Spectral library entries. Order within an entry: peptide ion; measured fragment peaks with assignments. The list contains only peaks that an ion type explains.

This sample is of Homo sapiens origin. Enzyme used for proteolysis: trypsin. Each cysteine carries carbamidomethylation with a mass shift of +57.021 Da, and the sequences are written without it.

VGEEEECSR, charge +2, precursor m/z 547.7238
  262.147, 4 <y2>
  415.184, 4 <b4>
  422.178, 17 <y3>
  460.666, 4 <y7-H2O²⁺>
  544.224, 3 <b5>
  551.221, 32 <y4>
  655.253, 5 <b6-H2O>
  663.253, 5 <y5-NH3>
  680.265, 41 <y5>
  791.303, 7 <y6-H2O>
  809.304, 32 <y6>
  938.352, 27 <y7>
  977.353, 8 <y8-H2O>
  995.375, 100 <y8>
Assignment confidence: 0.99